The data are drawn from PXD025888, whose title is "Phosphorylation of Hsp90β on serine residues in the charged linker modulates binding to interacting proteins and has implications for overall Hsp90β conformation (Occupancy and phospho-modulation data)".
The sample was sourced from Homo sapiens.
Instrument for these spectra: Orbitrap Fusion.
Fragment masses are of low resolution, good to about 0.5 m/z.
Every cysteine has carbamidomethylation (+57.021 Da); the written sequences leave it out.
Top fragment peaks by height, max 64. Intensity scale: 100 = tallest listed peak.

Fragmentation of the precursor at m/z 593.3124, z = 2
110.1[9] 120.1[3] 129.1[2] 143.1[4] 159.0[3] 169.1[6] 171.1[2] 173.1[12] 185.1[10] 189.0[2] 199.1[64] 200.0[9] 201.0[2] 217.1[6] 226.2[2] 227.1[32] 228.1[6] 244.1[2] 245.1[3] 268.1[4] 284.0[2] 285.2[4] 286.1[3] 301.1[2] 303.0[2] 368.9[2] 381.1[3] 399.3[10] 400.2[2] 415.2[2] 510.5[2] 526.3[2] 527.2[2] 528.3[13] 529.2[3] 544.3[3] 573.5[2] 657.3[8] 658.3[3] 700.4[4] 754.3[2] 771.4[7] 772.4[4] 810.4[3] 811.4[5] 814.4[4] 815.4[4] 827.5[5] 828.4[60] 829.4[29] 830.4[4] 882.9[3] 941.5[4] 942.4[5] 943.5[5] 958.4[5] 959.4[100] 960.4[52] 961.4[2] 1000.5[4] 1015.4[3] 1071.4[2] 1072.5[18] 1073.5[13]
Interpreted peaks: y1 185.1 | a2 199.1 | b2 227.1 | y2-H2O 268.1 | y2 286.1 | y3 399.3 | y3 isotope 400.2 | b4 415.2 | y4 528.3 | b5 529.2 | y5 657.3 | b6 658.3 | y6-NH3 754.3 | y6 771.4 | y6 isotope 772.4 | y7-H2O 810.4 | y7-NH3 811.4 | y7 828.4 | y7 isotope 829.4 | y8-H2O 941.5 | y8-NH3 942.4 | y8 959.4 | y8 isotope 960.4 | y9 1072.5 | y9 isotope 1073.5
Best match: ILMGNEELTR(+10) (99%)
Molecular formula: C43[13C]6H86N10[15N]4O17S
Calculated monoisotopic mass: 1184.6099 Da
Precursor error: +0.3 ppm
Intensity explained: 76%
From protein: THO complex subunit 1 (THOC1, Q96FV9)
Residues: 431-440
Taxon: Homo sapiens
Neutral mass: 1184.610 Da